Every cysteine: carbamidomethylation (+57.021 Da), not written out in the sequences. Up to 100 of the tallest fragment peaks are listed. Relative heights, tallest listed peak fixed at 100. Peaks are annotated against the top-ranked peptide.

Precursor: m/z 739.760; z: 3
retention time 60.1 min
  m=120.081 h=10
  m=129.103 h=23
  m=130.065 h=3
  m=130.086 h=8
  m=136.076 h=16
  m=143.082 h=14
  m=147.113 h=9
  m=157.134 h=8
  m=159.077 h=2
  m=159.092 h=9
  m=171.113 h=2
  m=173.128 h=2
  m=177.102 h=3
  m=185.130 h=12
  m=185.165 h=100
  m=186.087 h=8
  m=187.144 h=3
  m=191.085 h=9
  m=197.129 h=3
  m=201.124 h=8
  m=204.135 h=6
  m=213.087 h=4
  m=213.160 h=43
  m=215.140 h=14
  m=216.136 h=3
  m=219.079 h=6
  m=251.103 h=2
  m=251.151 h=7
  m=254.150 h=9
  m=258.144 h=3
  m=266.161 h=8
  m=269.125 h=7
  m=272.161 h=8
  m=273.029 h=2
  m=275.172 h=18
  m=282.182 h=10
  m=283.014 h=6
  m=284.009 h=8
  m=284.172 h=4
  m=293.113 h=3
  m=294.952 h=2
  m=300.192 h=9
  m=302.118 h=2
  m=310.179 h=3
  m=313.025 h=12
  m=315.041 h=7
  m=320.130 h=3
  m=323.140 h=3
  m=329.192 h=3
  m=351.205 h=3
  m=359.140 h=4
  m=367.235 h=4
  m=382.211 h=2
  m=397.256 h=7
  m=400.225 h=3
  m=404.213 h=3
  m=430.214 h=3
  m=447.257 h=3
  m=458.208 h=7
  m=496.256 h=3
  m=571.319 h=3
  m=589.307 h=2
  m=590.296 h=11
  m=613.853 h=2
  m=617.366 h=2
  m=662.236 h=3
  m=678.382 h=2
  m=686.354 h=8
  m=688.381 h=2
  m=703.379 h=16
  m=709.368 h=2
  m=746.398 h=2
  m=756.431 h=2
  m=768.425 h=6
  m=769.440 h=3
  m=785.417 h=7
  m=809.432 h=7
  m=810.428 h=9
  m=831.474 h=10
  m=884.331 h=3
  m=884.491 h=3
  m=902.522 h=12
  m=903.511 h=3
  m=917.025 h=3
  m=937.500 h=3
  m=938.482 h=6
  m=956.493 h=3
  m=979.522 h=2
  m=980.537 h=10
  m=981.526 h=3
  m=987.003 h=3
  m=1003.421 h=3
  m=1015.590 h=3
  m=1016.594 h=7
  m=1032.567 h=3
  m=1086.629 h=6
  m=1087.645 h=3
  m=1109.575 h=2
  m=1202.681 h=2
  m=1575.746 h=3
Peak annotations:
ion	m/z
y1	147.113
y2	204.135
y3	275.172
y4	404.213
y5	590.296
y6	703.379
y7	831.474
y8	902.522
y9	1015.590
y10	1086.629
y17++	917.025
b2	185.130
b3	272.161
b10	1032.567
b12	1202.681
y1-H2O	129.103
y1-NH3	130.086
y3-NH3	258.144
y6-NH3	686.354
b3-H2O	254.150
b4-H2O	367.235
a2	157.134
imm. W	159.092
Rank 1: IASISKSLTMVALAKLWEAGK
P(correct): 99%
Modified residues: none
Theoretical neutral mass: 2216.2603 Da
Intensity explained: 28%
Order not fixed by the main ion series: I1-A2, S5-M10

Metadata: In terms of species, the sample is from Homo sapiens. Proteolysis was carried out with trypsin. Fragmentation | HCD.